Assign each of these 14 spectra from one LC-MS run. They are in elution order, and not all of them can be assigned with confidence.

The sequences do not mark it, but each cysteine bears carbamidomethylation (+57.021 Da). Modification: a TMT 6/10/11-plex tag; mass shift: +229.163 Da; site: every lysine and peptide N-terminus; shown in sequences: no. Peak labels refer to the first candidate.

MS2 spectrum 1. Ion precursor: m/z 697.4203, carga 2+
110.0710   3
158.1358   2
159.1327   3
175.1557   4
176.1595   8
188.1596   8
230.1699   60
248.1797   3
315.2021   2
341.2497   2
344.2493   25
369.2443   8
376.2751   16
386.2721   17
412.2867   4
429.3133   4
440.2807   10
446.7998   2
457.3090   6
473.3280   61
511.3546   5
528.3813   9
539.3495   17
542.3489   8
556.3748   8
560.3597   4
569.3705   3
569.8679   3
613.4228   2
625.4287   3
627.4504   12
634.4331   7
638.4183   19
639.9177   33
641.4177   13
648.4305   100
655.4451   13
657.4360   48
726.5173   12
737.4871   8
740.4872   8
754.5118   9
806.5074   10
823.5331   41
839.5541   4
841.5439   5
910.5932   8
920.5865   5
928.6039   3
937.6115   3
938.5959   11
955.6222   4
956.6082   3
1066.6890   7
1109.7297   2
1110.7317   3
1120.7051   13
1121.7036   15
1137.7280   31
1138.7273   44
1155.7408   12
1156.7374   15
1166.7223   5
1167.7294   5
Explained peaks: intact tag 230.1699, b5-NH3++ 369.2443, y1 376.2751, b1 386.2721, a2 429.3133, b2-NH3 440.2807, b2 457.3090, y2 473.3280, a3 528.3813, b3-NH3 539.3495, y3-H3PO4 542.3489, b3 556.3748, a4 627.4504, b4-NH3 638.4183, y4-H3PO4 641.4177, precursor-H3PO4++ 648.4305, b4 655.4451, a5 726.5173, b5-NH3 737.4871, y5-H3PO4 740.4872, b5 754.5118, b6-H3PO4 823.5331, y6-H3PO4 839.5541, y7-H3PO4 910.5932, b7-H3PO4 920.5865
Top candidate: RAVVVS(+79.97)PK
Confidence in the match: very strong
Next best: none in contention
Theoretical neutral mass: 1392.8260 Da | Precursor error: +0.0 ppm | Bonds covered: 7 of 7

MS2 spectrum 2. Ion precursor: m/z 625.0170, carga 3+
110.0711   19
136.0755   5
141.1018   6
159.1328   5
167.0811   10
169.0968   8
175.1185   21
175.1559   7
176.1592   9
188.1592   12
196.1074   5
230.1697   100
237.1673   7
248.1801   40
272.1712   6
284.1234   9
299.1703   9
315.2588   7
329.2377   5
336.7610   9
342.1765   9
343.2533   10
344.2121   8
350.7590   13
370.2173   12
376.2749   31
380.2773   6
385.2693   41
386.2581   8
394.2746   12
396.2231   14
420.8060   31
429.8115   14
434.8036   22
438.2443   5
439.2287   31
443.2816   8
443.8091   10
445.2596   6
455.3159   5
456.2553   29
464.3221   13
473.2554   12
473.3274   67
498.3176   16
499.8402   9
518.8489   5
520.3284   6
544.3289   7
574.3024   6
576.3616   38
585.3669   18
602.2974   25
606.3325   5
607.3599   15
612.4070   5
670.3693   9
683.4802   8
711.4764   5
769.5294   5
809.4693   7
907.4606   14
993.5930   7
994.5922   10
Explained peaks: y1 175.1185, intact tag 230.1697, internal-PAD 284.1234, a1 315.2588, y3-NH3 342.1765, b1 343.2533, b2++ 350.7590, b3-H3PO4++ 385.2693, b4-H3PO4++ 434.8036, y4-H2O 438.2443, y4-NH3 439.2287, y4 456.2553, b6-H3PO4++ 518.8489, b7-H3PO4++ 576.3616, y6-H2O 606.3325, b2-NH3 683.4802, b3-H3PO4 769.5294, y9 907.4606
Top candidate: LKS(+79.97)VPADPAPPSR
Confidence in the match: very strong
Next best: none in contention
Theoretical neutral mass: 1872.0276 Da | Precursor error: +0.8 ppm | Bonds covered: 5 of 12

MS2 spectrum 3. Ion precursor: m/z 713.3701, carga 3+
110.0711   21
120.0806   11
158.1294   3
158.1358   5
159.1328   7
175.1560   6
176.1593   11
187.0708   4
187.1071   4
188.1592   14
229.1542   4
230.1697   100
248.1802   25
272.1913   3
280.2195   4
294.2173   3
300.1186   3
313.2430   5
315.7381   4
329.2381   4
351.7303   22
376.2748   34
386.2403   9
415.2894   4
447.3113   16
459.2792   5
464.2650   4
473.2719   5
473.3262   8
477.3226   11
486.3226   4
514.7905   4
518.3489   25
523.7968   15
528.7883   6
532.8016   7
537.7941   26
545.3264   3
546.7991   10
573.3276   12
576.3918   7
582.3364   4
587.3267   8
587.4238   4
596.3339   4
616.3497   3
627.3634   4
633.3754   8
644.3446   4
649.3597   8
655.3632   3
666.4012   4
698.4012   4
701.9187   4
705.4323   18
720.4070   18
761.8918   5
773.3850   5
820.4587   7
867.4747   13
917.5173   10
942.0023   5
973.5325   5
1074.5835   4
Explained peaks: imm(F) 120.0806, intact tag 230.1697, b1++ 294.2173, b2++ 351.7303, y1 376.2748, b3-H3PO4++ 386.2403, y2 447.3113, b5-H3PO4++ 473.2719, y3 518.3489, b6-H3PO4++ 537.7941, b7-H3PO4++ 587.3267, b1 587.4238, y4-NH3 616.3497, y4 633.3754, y5 720.4070, b10-H3PO4++ 761.8918, y6 867.4747, b6-H3PO4 1074.5835
Top candidate: KDS(+79.97)SSEVFSDAAK
Confidence in the match: moderate
Next best: KDSSS(+79.97)EVFSDAAK (very weak); KDSS(+79.97)SEVFSDAAK (very weak)
The doubt is over which residue is modified.

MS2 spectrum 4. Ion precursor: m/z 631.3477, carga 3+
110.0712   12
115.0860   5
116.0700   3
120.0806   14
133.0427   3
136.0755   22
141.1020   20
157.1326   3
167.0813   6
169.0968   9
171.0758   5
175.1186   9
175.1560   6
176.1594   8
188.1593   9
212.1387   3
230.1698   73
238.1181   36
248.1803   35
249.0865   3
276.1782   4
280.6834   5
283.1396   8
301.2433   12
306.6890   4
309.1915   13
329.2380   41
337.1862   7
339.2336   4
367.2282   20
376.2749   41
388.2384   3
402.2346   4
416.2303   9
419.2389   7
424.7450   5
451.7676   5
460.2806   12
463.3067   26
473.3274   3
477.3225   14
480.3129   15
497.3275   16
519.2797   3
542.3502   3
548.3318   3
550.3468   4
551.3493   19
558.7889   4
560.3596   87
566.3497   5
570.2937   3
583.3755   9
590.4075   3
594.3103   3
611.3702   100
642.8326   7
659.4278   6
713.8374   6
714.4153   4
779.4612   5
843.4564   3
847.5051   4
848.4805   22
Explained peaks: internal-PA-CO 141.1020, internal-PA 169.0968, intact tag 230.1698, y3++ 280.6834, internal-PAN 283.1396, a1 301.2433, b1 329.2380, y1 376.2749, y2 463.3067, b3 497.3275, y3-H2O 542.3502, y3 560.3596, a4 583.3755, b4 611.3702, y4 659.4278, b6 779.4612, y6 847.5051, b7-H3PO4 848.4805
Top candidate: VPANPAS(+79.97)VSTVPSK
Confidence in the match: very strong
Next best: none in contention
Theoretical neutral mass: 1891.0222 Da | Precursor error: -0.5 ppm | Bonds covered: 9 of 13

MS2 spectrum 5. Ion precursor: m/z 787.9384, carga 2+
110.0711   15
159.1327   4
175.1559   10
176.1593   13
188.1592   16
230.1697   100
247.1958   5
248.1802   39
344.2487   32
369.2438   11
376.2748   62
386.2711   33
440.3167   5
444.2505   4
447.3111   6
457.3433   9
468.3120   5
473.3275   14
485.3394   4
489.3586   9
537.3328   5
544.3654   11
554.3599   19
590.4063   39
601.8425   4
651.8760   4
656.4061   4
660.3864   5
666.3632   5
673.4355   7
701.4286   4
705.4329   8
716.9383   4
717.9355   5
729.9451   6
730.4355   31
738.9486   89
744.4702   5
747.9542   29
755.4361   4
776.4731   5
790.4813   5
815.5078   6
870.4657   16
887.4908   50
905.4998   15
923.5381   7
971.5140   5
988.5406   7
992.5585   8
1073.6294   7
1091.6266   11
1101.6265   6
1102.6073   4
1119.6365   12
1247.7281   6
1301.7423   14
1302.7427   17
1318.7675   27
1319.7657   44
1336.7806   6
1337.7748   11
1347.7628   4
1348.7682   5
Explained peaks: intact tag 230.1697, y1 376.2748, b1 386.2711, b6-H3PO4++ 444.2505, a2 457.3433, b2-NH3 468.3120, b2 485.3394, y2 489.3586, b3-H3PO4 554.3599, y3 590.4063, b4-H3PO4 701.4286, y4 705.4329, precursor-H3PO4++ 738.9486, y5 776.4731, b6-H3PO4 887.4908, y6 923.5381, b7-H3PO4 988.5406, y7-H3PO4 992.5585, y8-H3PO4 1091.6266, b8-H3PO4 1101.6265
Top candidate: RVS(+79.97)FADTIK
Confidence in the match: very strong
Next best: none in contention
Theoretical neutral mass: 1573.8635 Da | Precursor error: -0.8 ppm | Bonds covered: 8 of 8

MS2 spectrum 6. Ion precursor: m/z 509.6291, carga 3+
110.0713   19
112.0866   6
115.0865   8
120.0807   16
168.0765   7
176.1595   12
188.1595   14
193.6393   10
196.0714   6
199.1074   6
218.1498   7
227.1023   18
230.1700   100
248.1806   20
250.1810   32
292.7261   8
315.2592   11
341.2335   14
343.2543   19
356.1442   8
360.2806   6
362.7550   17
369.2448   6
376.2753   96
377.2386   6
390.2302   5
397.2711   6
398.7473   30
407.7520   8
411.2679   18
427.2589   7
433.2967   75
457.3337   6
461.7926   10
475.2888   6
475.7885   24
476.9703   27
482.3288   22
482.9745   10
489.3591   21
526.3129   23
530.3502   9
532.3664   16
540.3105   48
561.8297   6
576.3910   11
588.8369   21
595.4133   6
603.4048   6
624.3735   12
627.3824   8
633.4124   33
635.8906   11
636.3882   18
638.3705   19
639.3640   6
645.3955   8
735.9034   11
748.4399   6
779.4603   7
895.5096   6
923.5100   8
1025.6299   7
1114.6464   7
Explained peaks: imm(R-NH3) 112.0866, intact tag 230.1700, b2++ 250.1810, a1 315.2592, b4-H3PO4++ 341.2335, b1 343.2543, y1 376.2753, b5-H3PO4++ 398.7473, b6-H3PO4++ 427.2589, precursor-H3PO4+++ 476.9703, b2-NH3 482.3288, y2 489.3591, y3 576.3910, b3-NH3 595.4133, y4 633.4124, y5 748.4399
Top candidate: IRLS(+79.97)DGSLK
Confidence in the match: very strong
Next best: none in contention
Theoretical neutral mass: 1525.8635 Da | Precursor error: +1.3 ppm | Bonds covered: 7 of 8

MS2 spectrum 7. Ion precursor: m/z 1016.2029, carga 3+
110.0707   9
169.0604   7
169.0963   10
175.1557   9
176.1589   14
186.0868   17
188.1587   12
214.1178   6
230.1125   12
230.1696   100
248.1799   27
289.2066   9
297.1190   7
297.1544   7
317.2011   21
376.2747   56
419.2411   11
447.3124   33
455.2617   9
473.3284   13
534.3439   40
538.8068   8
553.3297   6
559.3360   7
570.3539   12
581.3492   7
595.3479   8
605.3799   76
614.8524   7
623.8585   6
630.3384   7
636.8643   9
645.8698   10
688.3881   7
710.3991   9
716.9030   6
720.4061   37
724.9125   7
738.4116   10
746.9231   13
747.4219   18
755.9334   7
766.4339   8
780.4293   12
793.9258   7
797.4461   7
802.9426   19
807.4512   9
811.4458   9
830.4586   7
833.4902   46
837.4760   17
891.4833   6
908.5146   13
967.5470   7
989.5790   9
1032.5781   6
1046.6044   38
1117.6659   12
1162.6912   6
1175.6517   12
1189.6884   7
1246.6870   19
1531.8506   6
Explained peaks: internal-AP 169.0963, internal-QG 186.0868, internal-GGV 214.1178, internal-TQ 230.1125, intact tag 230.1696, a1 289.2066, b1 317.2011, y1 376.2747, b6-H3PO4++ 419.2411, y2 447.3124, y3 534.3439, b9-H3PO4++ 538.8068, b3-NH3 553.3297, b3 570.3539, b10-H3PO4++ 595.3479, y4 605.3799, b11-H3PO4++ 645.8698, y5 720.4061, b13-H3PO4++ 738.4116, y6 833.4902, b6-H3PO4 837.4760, b7-H3PO4 908.5146, y8 989.5790, y9 1046.6044, y10 1175.6517, b10-H3PO4 1189.6884, y11 1246.6870
Top candidate: SPRPTS(+79.97)APAITQGQVAEGGVLDASAK
Confidence in the match: moderate
Next best: SPRPT(+79.97)SAPAITQGQVAEGGVLDASAK (very weak)
The doubt is over which residue is modified.

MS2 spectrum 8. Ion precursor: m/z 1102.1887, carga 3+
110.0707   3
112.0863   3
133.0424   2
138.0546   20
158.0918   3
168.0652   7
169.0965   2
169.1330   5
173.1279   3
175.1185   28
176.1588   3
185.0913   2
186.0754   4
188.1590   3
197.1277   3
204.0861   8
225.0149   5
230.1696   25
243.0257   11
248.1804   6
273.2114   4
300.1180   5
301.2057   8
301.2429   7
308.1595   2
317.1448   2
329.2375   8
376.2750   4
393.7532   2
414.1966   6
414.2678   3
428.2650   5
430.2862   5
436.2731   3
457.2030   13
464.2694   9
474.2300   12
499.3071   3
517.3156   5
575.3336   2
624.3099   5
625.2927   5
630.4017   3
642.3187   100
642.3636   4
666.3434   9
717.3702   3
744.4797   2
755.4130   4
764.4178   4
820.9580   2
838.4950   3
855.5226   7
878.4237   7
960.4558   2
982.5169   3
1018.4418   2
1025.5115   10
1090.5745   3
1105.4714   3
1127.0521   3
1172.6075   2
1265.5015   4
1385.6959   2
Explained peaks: imm(R-NH3) 112.0863, imm(C(cam)) 133.0424, y1-NH3 158.0918, internal-PA 169.0965, y1 175.1185, internal-PS 185.0913, intact tag 230.1696, internal-SDP 300.1180, a1 301.2429, b1 329.2375, b5++ 393.7532, b6-H3PO4++ 428.2650, b2 430.2862, y4-NH3 457.2030, y4 474.2300, b3-H2O 499.3071, b3 517.3156, y6-H2O 624.3099, y6-NH3 625.2927, b4 630.4017, y6 642.3187, b12-H2O++ 717.3702, b14-H3PO4++ 764.4178, b15-H3PO4++ 820.9580, b6-H3PO4 855.5226, y10 1018.4418, y11 1105.4714, y12 1265.5015
Top candidate: VTSLRS(+79.97)PGASVSSSLTSLCSSSSDPAPSDR
Confidence in the match: moderate
Next best: none in contention

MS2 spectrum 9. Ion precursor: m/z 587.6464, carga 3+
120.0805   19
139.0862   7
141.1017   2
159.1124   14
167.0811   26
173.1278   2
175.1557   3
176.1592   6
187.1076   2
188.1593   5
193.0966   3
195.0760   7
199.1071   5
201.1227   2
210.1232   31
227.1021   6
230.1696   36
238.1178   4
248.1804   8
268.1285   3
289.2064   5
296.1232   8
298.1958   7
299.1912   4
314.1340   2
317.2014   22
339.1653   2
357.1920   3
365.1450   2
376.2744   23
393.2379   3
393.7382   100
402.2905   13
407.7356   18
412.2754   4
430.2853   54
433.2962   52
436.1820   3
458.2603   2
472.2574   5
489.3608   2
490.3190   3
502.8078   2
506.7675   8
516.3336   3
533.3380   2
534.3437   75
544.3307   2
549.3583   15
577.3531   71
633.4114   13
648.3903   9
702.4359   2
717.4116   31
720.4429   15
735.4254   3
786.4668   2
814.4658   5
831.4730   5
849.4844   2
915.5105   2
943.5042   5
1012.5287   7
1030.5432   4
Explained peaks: imm(F) 120.0805, internal-SV-CO 159.1124, internal-VT-CO 173.1278, internal-SV 187.1076, internal-PE-CO 199.1071, internal-VT 201.1227, internal-PE 227.1021, intact tag 230.1696, a1 289.2064, internal-PES-H2O 296.1232, internal-PES 314.1340, b1 317.2014, y1 376.2744, a2 402.2905, b2-H2O 412.2754, b2 430.2853, y2 433.2962, y3-H2O 516.3336, y3 534.3437, a3 549.3583, b3 577.3531, y4 633.4114, b4 648.3903, y5-H2O 702.4359, b5-H3PO4 717.4116, y5 720.4429, b6-H3PO4 814.4658, y6-H2O 831.4730, y6 849.4844, b7-H3PO4 943.5042, b8-H3PO4 1030.5432
Top candidate: SIFAS(+79.97)PESVTGK
Confidence in the match: very strong
Next best: none in contention
Theoretical neutral mass: 1759.9163 Da | Precursor error: +0.6 ppm | Bonds covered: 10 of 11

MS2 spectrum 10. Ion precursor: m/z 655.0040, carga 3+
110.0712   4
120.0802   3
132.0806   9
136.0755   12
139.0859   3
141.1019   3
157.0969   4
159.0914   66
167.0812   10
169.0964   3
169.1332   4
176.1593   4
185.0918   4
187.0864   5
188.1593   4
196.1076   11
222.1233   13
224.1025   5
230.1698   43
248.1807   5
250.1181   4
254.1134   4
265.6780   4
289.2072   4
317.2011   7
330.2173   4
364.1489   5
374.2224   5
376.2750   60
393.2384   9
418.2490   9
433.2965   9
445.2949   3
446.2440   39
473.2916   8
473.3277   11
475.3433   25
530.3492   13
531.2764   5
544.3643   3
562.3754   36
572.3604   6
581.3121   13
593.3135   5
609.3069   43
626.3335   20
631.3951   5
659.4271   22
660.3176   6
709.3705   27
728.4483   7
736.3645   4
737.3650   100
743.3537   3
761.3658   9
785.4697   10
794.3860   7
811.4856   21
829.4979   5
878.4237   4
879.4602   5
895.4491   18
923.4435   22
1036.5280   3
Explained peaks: imm(Y) 136.0755, internal-PS-CO 157.0969, imm(W) 159.0914, internal-PS-H2O 167.0812, internal-PS 185.0918, intact tag 230.1698, a1 289.2072, b1 317.2011, y4++ 330.2173, y1 376.2750, a2 418.2490, b2 446.2440, y2 475.3433, y3-H2O 544.3643, y3 562.3754, a3 581.3121, b3 609.3069, y4 659.4271, a4 709.3705, y5-H3PO4 728.4483, b4 737.3650, y6-H3PO4 829.4979, a5 895.4491, b5 923.4435, b6 1036.5280
Top candidate: SEYQWITS(+79.97)PSVK
Confidence in the match: moderate
Next best: SEYQWIT(+79.97)SPSVK (very weak)
The doubt is over which residue is modified.

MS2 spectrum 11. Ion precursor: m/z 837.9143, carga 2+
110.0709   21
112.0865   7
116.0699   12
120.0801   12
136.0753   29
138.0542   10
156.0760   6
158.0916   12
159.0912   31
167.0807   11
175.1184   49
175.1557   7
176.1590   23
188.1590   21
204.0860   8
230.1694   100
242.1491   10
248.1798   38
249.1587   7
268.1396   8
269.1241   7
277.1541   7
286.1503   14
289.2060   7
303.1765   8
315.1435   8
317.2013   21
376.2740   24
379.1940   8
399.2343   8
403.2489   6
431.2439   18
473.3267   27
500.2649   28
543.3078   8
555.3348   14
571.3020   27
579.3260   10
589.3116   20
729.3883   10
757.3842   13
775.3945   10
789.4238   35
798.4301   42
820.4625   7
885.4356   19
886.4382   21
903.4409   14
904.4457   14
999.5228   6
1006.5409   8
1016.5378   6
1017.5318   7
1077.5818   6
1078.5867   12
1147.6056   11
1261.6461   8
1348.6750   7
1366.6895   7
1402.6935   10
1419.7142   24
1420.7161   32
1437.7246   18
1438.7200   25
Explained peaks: imm(R-NH3) 112.0865, imm(Y) 136.0753, y1-NH3 158.0916, imm(W) 159.0912, y1 175.1184, intact tag 230.1694, y2-NH3 286.1503, a1 289.2060, y2 303.1765, b1 317.2013, y3-NH3 399.2343, a2 403.2489, b2 431.2439, b3-H3PO4 500.2649, b4-H3PO4 571.3020, y4 579.3260, b5-H3PO4 757.3842, y6 820.4625, b6-H3PO4 885.4356, b6-H3PO4 isotope 886.4382, y7 1006.5409, y8 1077.5818
Top candidate: SNS(+79.97)AWQIYLQR
Confidence in the match: very strong
Next best: none in contention
Theoretical neutral mass: 1673.8130 Da | Precursor error: +0.6 ppm | Bonds covered: 8 of 10

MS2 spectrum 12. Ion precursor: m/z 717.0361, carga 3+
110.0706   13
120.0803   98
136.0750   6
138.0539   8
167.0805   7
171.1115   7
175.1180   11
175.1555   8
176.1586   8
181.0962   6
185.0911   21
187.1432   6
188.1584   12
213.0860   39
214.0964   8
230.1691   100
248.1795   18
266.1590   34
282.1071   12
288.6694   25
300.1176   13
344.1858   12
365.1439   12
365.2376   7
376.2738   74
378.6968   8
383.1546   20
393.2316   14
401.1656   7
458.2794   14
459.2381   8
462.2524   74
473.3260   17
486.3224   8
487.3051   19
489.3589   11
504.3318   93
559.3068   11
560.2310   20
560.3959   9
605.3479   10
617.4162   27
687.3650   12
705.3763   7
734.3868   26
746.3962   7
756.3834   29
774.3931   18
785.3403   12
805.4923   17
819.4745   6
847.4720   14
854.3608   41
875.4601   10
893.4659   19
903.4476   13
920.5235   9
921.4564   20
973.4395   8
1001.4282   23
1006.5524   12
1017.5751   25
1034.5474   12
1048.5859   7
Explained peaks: imm(F) 120.0803, imm(Y) 136.0750, internal-PD-CO 185.0911, internal-PD 213.0860, intact tag 230.1691, internal-PDS-H2O 282.1071, internal-PDS 300.1176, a1 365.2376, y1 376.2738, b1 393.2316, internal-PDST 401.1656, b2-H3PO4 462.2524, y2-H2O 486.3224, y2-NH3 487.3051, y2 504.3318, b3-H3PO4 559.3068, b2 560.2310, y3 617.4162, b4-H3PO4 687.3650, b5-H3PO4 774.3931, b4 785.3403, y5 805.4923, b5-H2O 854.3608, y6 920.5235, b6-H3PO4 921.4564, b6-H2O 1001.4282, y7 1017.5751, b7-H3PO4 1034.5474
Top candidate: YS(+79.97)PQSFLPDSTIQK
Confidence in the match: very strong
Next best: none in contention
Theoretical neutral mass: 2148.0910 Da | Precursor error: -2.1 ppm | Bonds covered: 9 of 13

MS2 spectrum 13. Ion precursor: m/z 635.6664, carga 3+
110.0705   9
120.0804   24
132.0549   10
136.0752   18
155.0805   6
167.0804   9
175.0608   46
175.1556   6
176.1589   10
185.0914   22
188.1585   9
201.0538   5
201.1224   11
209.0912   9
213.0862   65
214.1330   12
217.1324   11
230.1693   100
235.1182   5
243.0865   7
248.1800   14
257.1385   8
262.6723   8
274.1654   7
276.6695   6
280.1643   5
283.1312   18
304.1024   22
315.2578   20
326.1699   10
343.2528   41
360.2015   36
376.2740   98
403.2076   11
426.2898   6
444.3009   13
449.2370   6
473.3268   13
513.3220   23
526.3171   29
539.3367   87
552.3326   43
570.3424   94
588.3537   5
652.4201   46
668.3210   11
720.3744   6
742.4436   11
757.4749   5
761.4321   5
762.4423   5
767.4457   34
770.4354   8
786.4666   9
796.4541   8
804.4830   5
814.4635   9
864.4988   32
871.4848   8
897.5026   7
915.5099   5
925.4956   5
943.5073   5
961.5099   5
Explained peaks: imm(F) 120.0804, imm(Y) 136.0752, internal-GP 155.0805, internal-PD-CO 185.0914, internal-PD 213.0862, intact tag 230.1693, a1 315.2578, internal-PDL 326.1699, b1 343.2528, y1 376.2740, b2-H2O 426.2898, b2 444.3009, b3-H3PO4 513.3220, y2 539.3367, b4-H3PO4 570.3424, y3 652.4201, b4 668.3210, y4 767.4457, b6-H3PO4 814.4635, y5 864.4988, b7-H3PO4 943.5073
Top candidate: ITS(+79.97)GPFEPDLYK
Confidence in the match: very strong
Next best: none in contention
Theoretical neutral mass: 1903.9738 Da | Precursor error: +1.9 ppm | Bonds covered: 8 of 11

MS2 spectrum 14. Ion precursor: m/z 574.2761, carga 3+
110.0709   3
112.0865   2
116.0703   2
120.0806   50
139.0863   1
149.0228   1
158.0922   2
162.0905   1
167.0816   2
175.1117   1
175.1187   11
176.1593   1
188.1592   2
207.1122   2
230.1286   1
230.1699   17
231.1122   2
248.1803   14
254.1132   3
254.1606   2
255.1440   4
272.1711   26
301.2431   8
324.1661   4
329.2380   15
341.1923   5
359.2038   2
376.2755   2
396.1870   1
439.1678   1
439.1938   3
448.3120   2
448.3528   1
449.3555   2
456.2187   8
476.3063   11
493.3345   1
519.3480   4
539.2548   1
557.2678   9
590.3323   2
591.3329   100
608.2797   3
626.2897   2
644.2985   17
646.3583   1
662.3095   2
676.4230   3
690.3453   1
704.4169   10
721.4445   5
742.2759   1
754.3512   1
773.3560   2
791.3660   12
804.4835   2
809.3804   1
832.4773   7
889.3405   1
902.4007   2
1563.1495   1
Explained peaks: imm(R-NH3) 112.0865, imm(F) 120.0806, y1-NH3 158.0922, y1 175.1187, intact tag 230.1699, y2-H2O 254.1606, y2-NH3 255.1440, y2 272.1711, a1 301.2431, b1 329.2380, y3-H3PO4 341.1923, y7-H3PO4++ 396.1870, y3 439.1678, a2 448.3120, y4-H3PO4 456.2187, b2 476.3063, y5-H3PO4 557.2678, b3 591.3329, y6-H3PO4 644.2985, a4 676.4230, b4 704.4169, y6 742.2759, y7-H3PO4 791.3660, a5 804.4835, b5 832.4773, y7 889.3405
Top candidate: VFDLQFSTDS(+79.97)PR
Confidence in the match: very strong
Next best: none in contention
Theoretical neutral mass: 1719.8072 Da | Precursor error: -0.4 ppm | Bonds covered: 9 of 11

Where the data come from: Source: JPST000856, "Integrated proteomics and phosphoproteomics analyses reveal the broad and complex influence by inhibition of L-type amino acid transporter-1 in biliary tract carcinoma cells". In terms of species, the sample is from Homo sapiens. Four biliary tract cancer cell lines were treated with the LAT1-specific inhibitor JPH203 to examine changes in protein expression and phosphorylation signalling. Treated and control samples of each cell line were labelled with tandem mass tags and analysed as whole proteome and as IMAC-enriched phosphoproteome, each labelled set split into several fractions. Experimental condition: strain: KKU-213; material: biliary tract cancer cells; extract: IMAC phosphopeptide enrichment. The protease used was trypsin. Spectra were acquired on Q Exactive.